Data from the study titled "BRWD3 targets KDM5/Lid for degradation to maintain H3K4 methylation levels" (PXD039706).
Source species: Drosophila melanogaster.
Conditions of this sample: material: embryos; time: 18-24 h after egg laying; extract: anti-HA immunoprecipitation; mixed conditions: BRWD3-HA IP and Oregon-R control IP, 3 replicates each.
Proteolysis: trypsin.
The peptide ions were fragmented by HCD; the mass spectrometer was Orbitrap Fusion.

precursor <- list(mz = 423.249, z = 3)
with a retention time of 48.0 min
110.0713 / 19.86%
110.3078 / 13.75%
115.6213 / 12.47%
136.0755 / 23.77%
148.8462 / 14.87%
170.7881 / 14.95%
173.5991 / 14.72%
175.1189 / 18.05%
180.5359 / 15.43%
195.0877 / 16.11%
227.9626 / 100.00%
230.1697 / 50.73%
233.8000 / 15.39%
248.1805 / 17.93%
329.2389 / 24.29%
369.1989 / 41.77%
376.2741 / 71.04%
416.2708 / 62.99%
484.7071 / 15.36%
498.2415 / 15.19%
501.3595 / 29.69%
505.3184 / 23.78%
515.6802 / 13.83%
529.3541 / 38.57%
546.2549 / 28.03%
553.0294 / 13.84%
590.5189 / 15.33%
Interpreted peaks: y1+ +R = 175.12 | y3+ +HG = 369.20 | y4+ +E = 498.24 | b1+ +[TMT6plex]-V = 329.24 | b2+ +S = 416.27 | b3+ +L = 529.35 | a3+ = 501.36 | imm. H = 110.07 | whole tag = 230.17
Putative peptide: [TMT6plex]-VSLLQEHGR
Estimated probability: 99%
Competing matches: nothing close
Modifications: a TMT 6/10/11-plex tag on the N-terminus
Elemental formula: C52[13C]4H95N16[15N]O16
Share of listed intensity explained: 41%
Cleavages seen: 6 of 8
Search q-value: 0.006
Protein match: Karst, isoform E (kst, A8JNJ6)
Residues: 2243-2251
Protein's organism: Drosophila melanogaster
Measured neutral mass: 1266.725 Da
Stretches of unproven order: L4-Q5, H7-G8